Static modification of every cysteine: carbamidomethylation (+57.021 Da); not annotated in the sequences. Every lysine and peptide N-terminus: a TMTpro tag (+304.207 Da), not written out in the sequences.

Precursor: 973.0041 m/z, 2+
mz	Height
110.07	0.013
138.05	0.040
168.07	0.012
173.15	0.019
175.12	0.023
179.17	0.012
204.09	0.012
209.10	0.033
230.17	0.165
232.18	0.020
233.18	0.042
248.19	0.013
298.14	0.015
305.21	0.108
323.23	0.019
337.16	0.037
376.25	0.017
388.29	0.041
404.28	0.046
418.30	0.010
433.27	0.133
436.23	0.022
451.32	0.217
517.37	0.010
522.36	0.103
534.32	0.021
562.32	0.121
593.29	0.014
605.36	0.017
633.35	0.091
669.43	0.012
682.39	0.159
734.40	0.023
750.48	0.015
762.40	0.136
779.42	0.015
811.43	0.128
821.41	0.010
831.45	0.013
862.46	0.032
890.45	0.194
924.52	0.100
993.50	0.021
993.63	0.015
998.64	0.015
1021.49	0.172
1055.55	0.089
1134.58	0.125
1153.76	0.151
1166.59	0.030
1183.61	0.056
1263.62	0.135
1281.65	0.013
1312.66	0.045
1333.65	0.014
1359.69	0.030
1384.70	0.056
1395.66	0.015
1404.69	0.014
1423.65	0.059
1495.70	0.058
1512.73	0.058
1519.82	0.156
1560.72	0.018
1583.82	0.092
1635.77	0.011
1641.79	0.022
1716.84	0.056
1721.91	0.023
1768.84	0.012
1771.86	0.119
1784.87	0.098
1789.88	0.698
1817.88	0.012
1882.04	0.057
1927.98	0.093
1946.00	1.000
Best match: QEAEQMLECAK
How sure: 99%
Chemical formula: C69[13C]14H139N17[15N]4O27S2
Precursor error: -0.3 ppm
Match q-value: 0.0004
Organism: Python bivittatus
Observed mass: 1943.994 Da
Order not fixed by the main ion series: none
Peak labels: 305.21 intact tag; 433.27 b1; 451.32 y1; 522.36 y2; 534.32 a2; 562.32 b2; 605.36 a3; 633.35 b3; 682.39 y3; 734.40 a4; 762.40 b4; 811.43 y4; 862.46 a5; 890.45 b5; 924.52 y5; 993.50 a6; 1021.49 b6; 1055.55 y6; 1134.58 b7; 1166.59 y7-NH3; 1183.61 y7; 1263.62 b8; 1312.66 y8; 1395.66 a9; 1423.65 b9; 1495.70 y10-NH3; 1512.73 y10

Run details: The biological source of the sample is Python bivittatus. The sample: material: heart ventricle tissue; mixed: pooled feeding timepoints (TMT multiplex). Digestion: trypsin. Mass spectrometer: Q Exactive HF-X. Note that fragments of known charge are reported as if singly charged.